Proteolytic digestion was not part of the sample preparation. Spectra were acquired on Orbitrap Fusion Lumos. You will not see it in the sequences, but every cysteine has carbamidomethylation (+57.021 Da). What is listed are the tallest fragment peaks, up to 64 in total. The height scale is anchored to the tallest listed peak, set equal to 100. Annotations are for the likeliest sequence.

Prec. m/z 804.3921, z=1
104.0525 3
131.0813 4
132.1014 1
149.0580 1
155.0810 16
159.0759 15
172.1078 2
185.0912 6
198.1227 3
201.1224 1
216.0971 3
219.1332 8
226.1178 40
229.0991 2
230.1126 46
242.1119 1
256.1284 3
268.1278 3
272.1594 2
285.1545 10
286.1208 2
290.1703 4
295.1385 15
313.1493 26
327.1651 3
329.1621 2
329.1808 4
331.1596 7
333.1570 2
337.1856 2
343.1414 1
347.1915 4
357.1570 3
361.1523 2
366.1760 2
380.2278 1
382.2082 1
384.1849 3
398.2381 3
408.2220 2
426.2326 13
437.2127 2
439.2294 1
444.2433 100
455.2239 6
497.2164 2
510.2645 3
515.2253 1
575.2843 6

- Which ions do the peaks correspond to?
  132.1014 (y1 +L), 219.1332 (y2 +S), 290.1703 (y3 +A), 347.1915 (y4 +G), 444.2433 (y5 +P), 575.2843 (y6 +M), 159.0759 (b2 +SA), 230.1126 (b3 +A), 361.1523 (b4 +M), 515.2253 (b6 +PG), 201.1224 (y2-H2O), 272.1594 (y3-H2O), 329.1808 (y4-H2O), 426.2326 (y5-H2O), 343.1414 (b4-H2O), 497.2164 (b6-H2O), 131.0813 (a2), 333.1570 (a4), 155.0810 (internal PG), 216.0971 (internal GAS), 226.1178 (internal PGA), 229.0991 (internal MP), 286.1208 (internal MPG), 313.1493 (internal PGAS), 357.1570 (internal AMPG), 104.0525 (immonium M)

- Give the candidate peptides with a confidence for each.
  SAAMPGASL, very high

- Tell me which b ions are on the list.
  b2, b3, b4 and b6.

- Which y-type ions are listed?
  y1, y2, y3, y4, y5 and y6.

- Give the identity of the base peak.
  The ion y5 accounts for m/z 444.2433: the last 5 residues (PGASL), charge 1+.